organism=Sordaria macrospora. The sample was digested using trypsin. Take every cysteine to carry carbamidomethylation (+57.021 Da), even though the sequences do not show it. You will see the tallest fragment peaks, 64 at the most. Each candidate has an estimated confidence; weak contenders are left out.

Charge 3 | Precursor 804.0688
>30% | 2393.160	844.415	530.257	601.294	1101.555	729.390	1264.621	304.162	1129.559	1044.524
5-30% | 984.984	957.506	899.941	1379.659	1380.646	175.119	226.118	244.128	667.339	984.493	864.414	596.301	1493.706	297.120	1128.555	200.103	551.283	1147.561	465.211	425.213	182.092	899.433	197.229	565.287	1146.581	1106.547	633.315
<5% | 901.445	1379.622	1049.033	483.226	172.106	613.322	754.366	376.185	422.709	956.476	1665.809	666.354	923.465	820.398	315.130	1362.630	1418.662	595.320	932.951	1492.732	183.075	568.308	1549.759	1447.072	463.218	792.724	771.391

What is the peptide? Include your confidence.
QADKGLASFLDYGSIDKAPEER
Estimated confidence: near certain

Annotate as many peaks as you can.
172.106 [a2] | 175.119 [y1] | 182.092 [b2-18] | 183.075 [b2-17] | 200.103 [b2] | 244.128 [int DK] | 297.120 [b3-18] | 304.162 [y2] | 315.130 [b3] | 376.185 [int FLD] | 422.709 [y7^2] | 425.213 [b4-18] | 463.218 [int SFLD] | 483.226 [b5-17] | 530.257 [y4] | 551.283 [y10^2] | 565.287 [b11-17^2] | 595.320 [b6-18] | 596.301 [b6-17] | 601.294 [y5] | 613.322 [b6] | 666.354 [b7-18] | 667.339 [b7-17] | 729.390 [y6] | 754.366 [b8-17] | 771.391 [b8] | 820.398 [y14^2] | 844.415 [y7] | 899.433 [y16^2] | 901.445 [b9-17] | 957.506 [y8] | 984.493 [y18^2] | 1044.524 [y9] | 1101.555 [y10] | 1128.555 [b11-18] | 1129.559 [b11-17] | 1146.581 [b11] | 1264.621 [y11] | 1362.630 [y12-17] | 1379.659 [y12] | 1492.732 [y13] | 1549.759 [b15-17]

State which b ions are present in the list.
b2, b3, b6, b8 and b11.

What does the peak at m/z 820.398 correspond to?
The identity of the m/z 820.398 peak is y14^2: the last 14 residues (FLDYGSIDKAPEER), charge 2+.

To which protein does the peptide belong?
Elongation factor Tu (SMACR_02588, A0A8S8ZRP3), residues 124 to 145.